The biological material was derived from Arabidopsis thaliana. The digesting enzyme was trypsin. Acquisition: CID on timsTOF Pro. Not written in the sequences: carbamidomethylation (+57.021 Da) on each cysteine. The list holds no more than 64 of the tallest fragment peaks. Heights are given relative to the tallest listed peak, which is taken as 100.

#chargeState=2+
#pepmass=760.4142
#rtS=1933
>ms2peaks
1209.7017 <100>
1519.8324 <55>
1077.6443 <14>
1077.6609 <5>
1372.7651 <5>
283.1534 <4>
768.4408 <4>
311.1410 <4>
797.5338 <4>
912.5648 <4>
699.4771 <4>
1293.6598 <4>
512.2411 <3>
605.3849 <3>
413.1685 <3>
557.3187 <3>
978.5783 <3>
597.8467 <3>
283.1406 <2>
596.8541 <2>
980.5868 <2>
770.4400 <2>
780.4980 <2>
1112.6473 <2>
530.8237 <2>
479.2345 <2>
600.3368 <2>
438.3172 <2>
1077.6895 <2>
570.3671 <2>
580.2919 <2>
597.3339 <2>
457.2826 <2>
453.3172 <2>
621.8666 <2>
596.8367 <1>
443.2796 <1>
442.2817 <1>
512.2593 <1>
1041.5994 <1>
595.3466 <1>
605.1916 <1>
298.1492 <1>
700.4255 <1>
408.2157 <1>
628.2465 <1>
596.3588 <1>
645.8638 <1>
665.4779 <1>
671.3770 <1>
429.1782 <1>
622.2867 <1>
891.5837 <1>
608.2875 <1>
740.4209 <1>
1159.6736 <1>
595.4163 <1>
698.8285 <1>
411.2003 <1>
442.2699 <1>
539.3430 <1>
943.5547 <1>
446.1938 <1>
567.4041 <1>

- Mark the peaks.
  {"y4": 442.2699, "y5 +K": 570.3671, "y7 +VK": 797.5338, "y8 +D": 912.5648, "y9 +E": 1041.5994, "y10 +A": 1112.6473, "y11 +P": 1209.7017, "y12 +Y": 1372.7651, "b2 +FY": 311.1410, "b4 +PA": 479.2345, "b5 +E": 608.2875, "y7-17": 780.4980, "y11-18^2+": 596.3588, "y11-17^2+": 596.8367, "parent": 1519.8324, "PAED internal": 413.1685, "PAEDV internal": 512.2411, "y11-17^2+ isotope": 597.3339}

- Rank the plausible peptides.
  FYPAEDVKKPLVN (confident, 99%)

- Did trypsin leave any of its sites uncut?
  After K8; 1 in total.

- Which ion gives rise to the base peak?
  The m/z 1209.7017 peak is y11, meaning the last 11 residues (PAEDVKKPLVN), charge 1+.